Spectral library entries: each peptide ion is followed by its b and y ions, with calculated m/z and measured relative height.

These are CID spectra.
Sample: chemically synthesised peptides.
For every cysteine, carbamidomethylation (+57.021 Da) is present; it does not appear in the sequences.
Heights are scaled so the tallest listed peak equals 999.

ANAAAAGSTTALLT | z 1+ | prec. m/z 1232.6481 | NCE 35
346.234	1	y3
399.199	3	b5
417.271	1	y4
470.236	5	b6
518.318	1	y5
527.257	6	b7
614.289	8	b8
619.366	5	y6
706.398	3	y7
715.337	31	b9
763.420	28	y8
816.385	47	b10
834.457	53	y9
887.422	142	b11
905.494	15	y10
976.531	13	y11
1000.506	458	b12
1047.568	8	y12
1113.590	999	b13
1161.611	6	y13

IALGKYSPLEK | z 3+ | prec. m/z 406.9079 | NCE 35
147.113	3	y1
185.128	113	b2
242.168	2	b5++
243.650	17	y4++
276.155	1	y2
287.166	3	y5++
298.213	8	b3
323.700	1	b6++
355.234	1	b4
367.216	14	b7++
368.697	11	y6++
389.239	4	y3
432.745	7	y7++
461.256	79	y8++
472.284	2	b9++
483.329	5	b5
486.292	28	y4
517.798	999	y9++
536.805	3	b10++
553.316	445	y10++
573.324	7	y5
646.392	2	b6
733.424	6	b7
736.388	11	y6
830.477	1	b8
864.483	1	y7
943.561	1	b9

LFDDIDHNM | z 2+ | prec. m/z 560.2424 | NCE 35
150.058	1	y1
261.160	232	b2
264.101	17	y2
315.139	1	y5++
372.653	1	y6++
376.187	100	b3
401.160	58	y3
428.695	5	b7++
430.166	6	y7++
485.717	54	b8++
491.214	93	b4
503.700	68	y8++
516.187	242	y4
604.298	81	b5
629.271	106	y5
719.325	31	b6
744.298	167	y6
856.384	27	b7
859.325	999	y7
970.427	63	b8
1006.393	92	y8

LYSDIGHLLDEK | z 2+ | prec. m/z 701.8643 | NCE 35
276.155	234	y2
277.155	106	b2
364.187	27	b3
377.708	4	y6++
391.182	87	y3
406.219	6	y7++
450.235	1	b8++
462.761	54	y8++
479.214	125	b4
504.266	102	y4
520.275	26	y9++
563.791	618	y10++
564.290	618	b10++
592.298	82	b5
617.350	141	y5
628.812	7	b11++
645.322	206	y11++
649.319	55	b6
754.409	181	y6
786.378	95	b7
811.431	587	y7
899.462	123	b8
924.515	260	y8
1012.546	185	b9
1039.542	131	y9
1126.574	486	y10
1127.573	999	b10
1256.616	97	b11
1289.637	10	y11

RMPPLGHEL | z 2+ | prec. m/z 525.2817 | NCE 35
228.116	2	y4++
241.631	1	b4++
261.145	28	y2
288.149	47	b2
298.173	3	b5++
326.684	2	b6++
333.184	1	y6++
385.202	14	b3
395.213	329	b7++
398.203	29	y3
447.231	2	y8++
455.225	33	y4
459.734	999	b8++
482.254	7	b4
568.309	8	y5
595.338	83	b5
652.360	143	b6
665.362	15	y6
762.414	70	y7
789.419	166	b7
893.455	9	y8
918.461	15	b8

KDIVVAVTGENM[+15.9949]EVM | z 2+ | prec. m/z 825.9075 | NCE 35
244.129	13	b2
249.127	9	y2
357.213	48	b3
363.231	5	b7++
378.169	10	y3
442.266	39	b9++
456.282	127	b4
525.205	27	y4
555.350	409	b5
626.387	242	b6
637.326	39	b12++
639.248	90	y5
701.848	500	b13++
725.456	999	b7
751.382	879	b14++
768.290	125	y6
883.525	42	b9
926.359	885	y8
1012.567	96	b10
1025.428	180	y9
1096.465	332	y10
1126.610	40	b11
1195.533	170	y11
1273.646	39	b12
1294.602	30	y12
1402.688	36	b13
1407.686	9	y13
1522.713	10	y14

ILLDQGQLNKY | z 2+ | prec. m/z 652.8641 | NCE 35
227.175	241	b2
310.176	82	y2
333.184	1	y5++
340.259	115	b3
424.219	118	y3
455.286	211	b4
483.238	15	y8++
537.303	116	y4
539.780	999	y9++
562.327	30	b10++
583.345	142	b5
596.322	140	y10++
640.366	18	b6
665.362	19	y5
722.383	238	y6
768.425	99	b7
850.442	321	y7
881.509	105	b8
965.469	538	y8
995.552	137	b9
1078.553	428	y9
1123.647	19	b10
1191.637	15	y10

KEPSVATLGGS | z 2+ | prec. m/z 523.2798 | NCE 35
163.071	1	y2
220.093	23	y3
258.145	4	b2
271.153	1	b5++
333.177	5	y4
355.198	27	b3
357.195	8	b7++
413.737	335	b8++
434.225	9	y5
442.230	21	b4
442.248	21	b9++
470.759	999	b10++
505.262	334	y6
541.298	39	b5
612.335	12	b6
691.362	48	y8
713.383	17	b7
788.415	5	y9
826.467	350	b8
883.488	2	b9
917.457	23	y10
940.510	87	b10

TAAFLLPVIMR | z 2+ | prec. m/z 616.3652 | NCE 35
175.119	27	y1
244.129	155	b3
306.159	66	y2
308.186	5	y5++
391.198	229	b4
419.243	61	y3
421.270	9	y7++
494.804	55	y8++
504.282	519	b5
518.312	78	y4
530.323	161	y9++
565.841	29	y10++
714.419	29	b7
728.449	999	y6
813.487	37	b8
841.533	660	y7
926.571	42	b9
988.601	232	y8
1057.611	38	b10
1059.638	148	y9
1130.675	3	y10

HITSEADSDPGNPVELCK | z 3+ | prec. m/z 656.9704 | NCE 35
220.119	2	b4++
251.150	15	b2
275.139	11	y4++
307.143	87	y2
320.158	11	b6++
352.198	23	b3
373.199	224	y6++
377.672	91	b7++
420.228	96	y3
421.188	67	b8++
430.221	52	y7++
439.230	28	b4
478.701	31	b9++
507.258	999	y9++
527.228	83	b10++
549.270	131	y4
555.739	67	b11++
564.771	88	y10++
568.273	114	b5
608.287	86	y11++
612.760	216	b12++
639.310	621	b6
648.339	605	y5
661.286	2	b13++
665.801	4	y12++
710.821	75	b14++
745.391	404	y6
754.337	103	b7
765.841	15	y14++
775.342	117	b15++
809.357	60	y15++
831.884	279	b16++
841.369	65	b8
859.434	44	y7
911.899	311	b17++
916.423	55	y17++
916.456	55	y8
956.396	530	b9
1013.508	212	y9
1053.448	24	b10
1110.470	30	b11
1128.535	15	y10
1215.567	19	y11
1224.513	75	b12